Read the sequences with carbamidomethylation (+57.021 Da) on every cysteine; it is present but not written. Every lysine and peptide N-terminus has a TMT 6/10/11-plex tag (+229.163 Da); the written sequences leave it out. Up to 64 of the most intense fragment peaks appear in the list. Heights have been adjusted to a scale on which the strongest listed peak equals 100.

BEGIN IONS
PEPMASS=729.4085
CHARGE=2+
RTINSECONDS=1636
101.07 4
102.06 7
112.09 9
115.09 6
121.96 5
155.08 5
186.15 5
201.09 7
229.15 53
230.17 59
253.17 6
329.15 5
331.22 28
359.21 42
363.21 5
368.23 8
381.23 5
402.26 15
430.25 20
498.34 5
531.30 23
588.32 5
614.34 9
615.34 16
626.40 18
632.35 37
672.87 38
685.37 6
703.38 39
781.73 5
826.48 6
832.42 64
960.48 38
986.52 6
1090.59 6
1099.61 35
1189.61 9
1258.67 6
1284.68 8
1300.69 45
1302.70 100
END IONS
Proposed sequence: EATTAEQLRPL, very high
Modifications: only the fixed ones | Chemical formula: C60[13C]4H109N16[15N]O21 | Calculated monoisotopic mass: 1456.8088 Da | Explained intensity: 67% | Cleavages seen: 8 of 10 | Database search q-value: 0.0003 | Species: Danio rerio | Order taken from the database: L8-R9, P10-L11
Marked peaks:
229.15 → y2
498.34 → y4
626.40 → y5
826.48 → y7
1099.61 → y10
359.21 → b1
430.25 → b2
531.30 → b3
632.35 → b4
703.38 → b5
832.42 → b6
960.48 → b7
615.34 → b9++
368.23 → y3-NH3
614.34 → b4-H2O
685.37 → b5-H2O
331.22 → a1
402.26 → a2
201.09 → internal AE
329.15 → internal AEQ
101.07 → immonium Q
102.06 → immonium E
112.09 → immonium R-NH3
230.17 → intact tag

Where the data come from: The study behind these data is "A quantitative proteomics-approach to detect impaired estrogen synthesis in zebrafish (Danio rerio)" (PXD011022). Organism of origin: Danio rerio. The sample: material: liver; time: 21 days exposure. Digestion protease: trypsin. The measurements were made on Q Exactive.